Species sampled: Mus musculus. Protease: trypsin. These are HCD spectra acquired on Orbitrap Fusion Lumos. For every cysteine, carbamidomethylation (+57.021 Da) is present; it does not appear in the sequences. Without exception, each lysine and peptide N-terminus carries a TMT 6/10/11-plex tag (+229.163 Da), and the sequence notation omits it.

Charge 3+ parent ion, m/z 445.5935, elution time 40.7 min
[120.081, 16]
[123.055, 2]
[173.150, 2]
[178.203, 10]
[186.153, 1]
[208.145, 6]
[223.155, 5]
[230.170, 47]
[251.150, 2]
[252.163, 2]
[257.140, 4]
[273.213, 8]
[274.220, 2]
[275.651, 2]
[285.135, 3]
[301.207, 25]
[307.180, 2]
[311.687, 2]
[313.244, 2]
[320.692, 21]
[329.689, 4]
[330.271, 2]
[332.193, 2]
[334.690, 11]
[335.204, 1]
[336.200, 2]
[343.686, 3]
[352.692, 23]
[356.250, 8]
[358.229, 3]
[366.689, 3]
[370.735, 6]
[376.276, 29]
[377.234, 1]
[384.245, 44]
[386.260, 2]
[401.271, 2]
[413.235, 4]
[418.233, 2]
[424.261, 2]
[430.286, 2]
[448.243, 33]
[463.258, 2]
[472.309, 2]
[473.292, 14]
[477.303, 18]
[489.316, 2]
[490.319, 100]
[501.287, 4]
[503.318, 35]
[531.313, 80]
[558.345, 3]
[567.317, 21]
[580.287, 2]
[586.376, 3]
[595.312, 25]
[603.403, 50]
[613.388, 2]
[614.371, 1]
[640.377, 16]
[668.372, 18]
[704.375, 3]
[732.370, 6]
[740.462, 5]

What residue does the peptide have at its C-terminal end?
Lysine (K)

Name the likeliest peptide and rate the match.
AM(ox)FHINK 0.99

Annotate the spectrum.
120.081 imm(F); 223.155 internal HI-CO; 230.170 cleaved tag; 251.150 internal HI; 257.140 internal FH-CO; 273.213 a_1; 285.135 internal FH; 301.207 b_1; 366.689 b_4++; 370.735 y_4++; 376.276 y_1; 384.245 b_2-CH4SO; 424.261 precursor-CH4SO+++; 448.243 b_2; 472.309 y_2-H2O; 473.292 y_2-NH3; 490.319 y_2; 531.313 b_3-CH4SO; 567.317 a_3; 586.376 y_3-NH3; 595.312 b_3; 603.403 y_3; 668.372 b_4-CH4SO; 704.375 a_4; 732.370 b_4; 740.462 y_4

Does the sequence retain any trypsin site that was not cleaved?
Zero missed sites.

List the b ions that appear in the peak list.
b1, b2, b3 and b4.

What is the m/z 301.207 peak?
m/z 301.207 is b_1: the first residue (A), charge 1+.

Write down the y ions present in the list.
y1, y2, y3 and y4.